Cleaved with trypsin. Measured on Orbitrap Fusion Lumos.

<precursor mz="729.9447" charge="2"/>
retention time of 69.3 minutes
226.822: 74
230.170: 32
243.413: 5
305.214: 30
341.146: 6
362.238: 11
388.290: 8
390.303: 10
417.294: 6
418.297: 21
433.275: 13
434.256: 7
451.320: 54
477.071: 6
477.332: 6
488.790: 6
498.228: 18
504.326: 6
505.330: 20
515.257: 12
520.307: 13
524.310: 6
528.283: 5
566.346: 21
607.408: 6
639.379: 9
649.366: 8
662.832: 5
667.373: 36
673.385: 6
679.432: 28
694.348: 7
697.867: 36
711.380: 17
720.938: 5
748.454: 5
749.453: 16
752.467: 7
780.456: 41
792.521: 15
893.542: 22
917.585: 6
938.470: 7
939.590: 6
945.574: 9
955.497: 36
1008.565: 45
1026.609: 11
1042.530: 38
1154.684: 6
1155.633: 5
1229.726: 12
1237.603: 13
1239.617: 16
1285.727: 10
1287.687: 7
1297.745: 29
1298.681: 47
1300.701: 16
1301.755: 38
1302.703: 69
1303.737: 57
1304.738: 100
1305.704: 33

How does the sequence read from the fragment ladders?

The precursor appears at m/z 729.9447 with charge 2+; its neutral mass is 1457.875 Da.

Series: y; read from: C-terminus; start: water plus a proton (19.018):
y1 451.320: +432.302 = K(+304.21)
y2 566.346: +115.026 = D
y3 679.432: +113.086 = L/I
y4 792.521: +113.089 = L/I
y5 939.590: +147.069 = F
y6 1026.609: +87.019 = S
Taking the last y ion from MH+ leaves 432.27 = a mass that would fit Q, or A + G, after taking off the terminal +304.21

b ladder as read from the N-terminus, with a proton (1.007) as the base:
b1 362.238: +361.231 = G with the terminal +304.21
b2 433.275: +71.037 = A
b3 520.307: +87.032 = S
b4 667.373: +147.066 = F
b5 780.456: +113.083 = L/I
b6 893.542: +113.086 = L/I
b7 1008.565: +115.023 = D
Taking water and the last b ion from MH+ leaves 432.31 = K(+304.21)

The peptide assignment is [+304.2071]-GASFIIDK[+304.2071], for which the calculated mass is 1457.874 Da. The mass differences alone cannot distinguish L from I.

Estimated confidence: almost certain, 99%
Fragment matches:
intact tag	305.21
b1	362.24
b2	433.28
y1	451.32
b3	520.31
y2	566.35
a4	639.38
b4-H2O	649.37
b4	667.37
y3	679.43
parent-H2O 2+	720.94
a5	752.47
b5	780.46
y4	792.52
b6	893.54
y5	939.59
b7	1008.57
y6	1026.61
Likely co-fragmented peptide: [+304.2071]-LSPFPVPNER [z=2] - b2 505.33, y4 515.26, y6 711.38, b4 749.45, b6 945.57, y8 955.50, y9 1042.53